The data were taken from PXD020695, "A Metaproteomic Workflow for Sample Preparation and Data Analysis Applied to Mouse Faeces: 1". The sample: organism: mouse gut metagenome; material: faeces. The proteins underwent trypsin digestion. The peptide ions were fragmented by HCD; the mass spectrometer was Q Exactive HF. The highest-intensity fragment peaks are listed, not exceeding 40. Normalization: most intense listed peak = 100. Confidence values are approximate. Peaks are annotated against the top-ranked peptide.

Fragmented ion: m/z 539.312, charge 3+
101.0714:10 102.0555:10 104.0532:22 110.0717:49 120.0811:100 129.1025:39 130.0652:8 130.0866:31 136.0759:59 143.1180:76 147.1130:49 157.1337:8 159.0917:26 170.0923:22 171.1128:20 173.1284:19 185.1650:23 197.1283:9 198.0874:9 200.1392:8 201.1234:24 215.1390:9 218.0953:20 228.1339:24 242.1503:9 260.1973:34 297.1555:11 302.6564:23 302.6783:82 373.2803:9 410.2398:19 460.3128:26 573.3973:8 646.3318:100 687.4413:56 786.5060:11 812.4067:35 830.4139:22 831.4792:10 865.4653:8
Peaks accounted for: 147.11 is y1 +K, 260.20 is y2 +I, 373.28 is y3 +I, 460.31 is y4 +S, 573.40 is y5 +L, 687.44 is y6 +N, 786.51 is y7 +V, 228.13 is b3 +GGI, 646.33 is b6 +RFD, 830.41 is b8 +PS, 129.10 is y1-H2O, 130.09 is y1-NH3, 812.41 is b8-H2O, 200.14 is a3, 143.12 is internal-GI-CO, 171.11 is internal-GI, 173.13 is internal-LS-CO, 201.12 is internal-LS, 120.08 is F immonium
Hits:
1. GGIRFDPSVNLSIIK	99%
Mods: none
Elemental formula: C73H122N20O21
Intensity explained: 61%
Precursor neutral mass: 1614.914 Da